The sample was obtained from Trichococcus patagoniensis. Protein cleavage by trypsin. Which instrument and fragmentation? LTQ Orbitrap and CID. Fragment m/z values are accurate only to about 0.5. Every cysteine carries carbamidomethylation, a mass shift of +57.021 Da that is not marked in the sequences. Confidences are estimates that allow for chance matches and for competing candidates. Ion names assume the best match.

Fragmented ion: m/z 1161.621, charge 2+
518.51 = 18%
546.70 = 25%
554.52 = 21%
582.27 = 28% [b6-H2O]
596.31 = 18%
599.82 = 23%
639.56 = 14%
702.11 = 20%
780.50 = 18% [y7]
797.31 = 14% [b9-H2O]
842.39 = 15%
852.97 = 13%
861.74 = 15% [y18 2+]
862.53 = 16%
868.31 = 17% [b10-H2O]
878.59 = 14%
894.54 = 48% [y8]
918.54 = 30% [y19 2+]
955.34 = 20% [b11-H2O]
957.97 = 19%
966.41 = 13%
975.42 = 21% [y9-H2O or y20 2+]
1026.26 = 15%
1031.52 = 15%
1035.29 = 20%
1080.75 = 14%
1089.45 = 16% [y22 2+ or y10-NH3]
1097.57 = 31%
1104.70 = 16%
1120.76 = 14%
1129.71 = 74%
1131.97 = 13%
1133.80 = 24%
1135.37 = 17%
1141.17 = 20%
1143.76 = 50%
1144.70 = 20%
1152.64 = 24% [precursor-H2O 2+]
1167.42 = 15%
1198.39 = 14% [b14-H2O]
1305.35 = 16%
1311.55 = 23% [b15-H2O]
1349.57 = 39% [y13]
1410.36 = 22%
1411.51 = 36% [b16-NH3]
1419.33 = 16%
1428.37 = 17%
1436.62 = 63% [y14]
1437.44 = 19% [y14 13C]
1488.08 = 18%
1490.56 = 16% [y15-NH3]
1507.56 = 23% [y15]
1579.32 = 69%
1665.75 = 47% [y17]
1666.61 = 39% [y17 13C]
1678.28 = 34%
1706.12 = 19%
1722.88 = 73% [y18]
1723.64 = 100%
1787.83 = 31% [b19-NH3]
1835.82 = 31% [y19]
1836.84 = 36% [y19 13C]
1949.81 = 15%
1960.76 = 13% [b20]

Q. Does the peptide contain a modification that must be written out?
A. No, none.

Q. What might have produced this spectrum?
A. SGQTLLGSAASGEGLVNVYRGTGK
Confidence: fairly high, 90%
Lower-ranked matches: none close